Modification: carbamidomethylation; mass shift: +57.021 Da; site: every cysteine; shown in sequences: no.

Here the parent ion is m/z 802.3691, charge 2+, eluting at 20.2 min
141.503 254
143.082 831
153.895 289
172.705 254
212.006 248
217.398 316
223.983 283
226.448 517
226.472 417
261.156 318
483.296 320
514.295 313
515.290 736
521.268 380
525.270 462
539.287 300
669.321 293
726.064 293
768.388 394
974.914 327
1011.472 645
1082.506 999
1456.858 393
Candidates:
  AAESYADQATATYNK | good
Mods: none | Calculated monoisotopic mass: 1602.7162 Da | Error: +4.7 ppm | Cleavages seen: 6 of 14 | Residues the ladder does not order: E3-Y5, D7-Q8, A9-A11, T12-Y13, N14-K15
Peak identities: 261.156: y2; 525.270: y4; 768.388: y7; 1011.472: y9; 1082.506: y10; 143.082: b2

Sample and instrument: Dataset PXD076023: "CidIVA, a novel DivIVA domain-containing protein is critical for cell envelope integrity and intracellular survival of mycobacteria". The study examines the function of DivIVA-domain proteins of Mycobacterium smegmatis, here the interaction partners of Msm5083 in lipid biogenesis. Anti-FLAG immunoprecipitates from a strain expressing 3XFLAG-tagged Msm5083 and from a control strain carrying the empty 3XFLAG vector, both grown 12 h, were compared in four biological replicates each. Conditions of this sample: organism: Mycobacterium smegmatis; material: cell lysate immunoprecipitate; treatment: anti-FLAG pull-down; time: 12 h growth. Digestion of the proteins employed trypsin. Acquired on orbitrap with HCD.